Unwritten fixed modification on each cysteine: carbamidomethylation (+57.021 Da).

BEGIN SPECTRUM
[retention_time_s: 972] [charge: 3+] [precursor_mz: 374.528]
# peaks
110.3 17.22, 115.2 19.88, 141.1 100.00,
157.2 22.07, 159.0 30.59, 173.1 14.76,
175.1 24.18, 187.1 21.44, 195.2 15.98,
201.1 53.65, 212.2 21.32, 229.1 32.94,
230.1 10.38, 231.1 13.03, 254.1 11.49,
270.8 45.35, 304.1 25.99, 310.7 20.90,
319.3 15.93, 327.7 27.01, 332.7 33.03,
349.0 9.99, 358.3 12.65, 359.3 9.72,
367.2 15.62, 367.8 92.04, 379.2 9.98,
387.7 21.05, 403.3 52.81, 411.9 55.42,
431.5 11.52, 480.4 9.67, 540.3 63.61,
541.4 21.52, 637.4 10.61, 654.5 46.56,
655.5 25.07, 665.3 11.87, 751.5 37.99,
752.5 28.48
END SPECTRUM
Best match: ADLAPNHVER (99%)
Formula: C47H76N16O16
Theoretical neutral mass: 1120.5625 Da
Intensity explained: 44%
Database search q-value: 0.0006
Species: Methylorubrum extorquens
Order not fixed by the main ion series: A1-D2
Assigned peaks: y1 175.1, y2 304.1, y3 403.3, y4 540.3, y4(2+) 270.8, y5 654.5, y5(2+) 327.7, y6 751.5, y7(2+) 411.9, b2 187.1, y6-H2O(2+) 367.2, a2 159.0, y4+i 541.4, y5+i 655.5

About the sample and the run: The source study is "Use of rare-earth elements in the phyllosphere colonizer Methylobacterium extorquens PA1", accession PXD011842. Sampled organism(s): Methylorubrum extorquens PA1. Experimental condition: strain: PA1; material: bacterial cells. Enzyme used for proteolysis: trypsin. Run on Orbitrap Fusion, fragmented with HCD. Expect fragment mass errors of up to 0.5 m/z.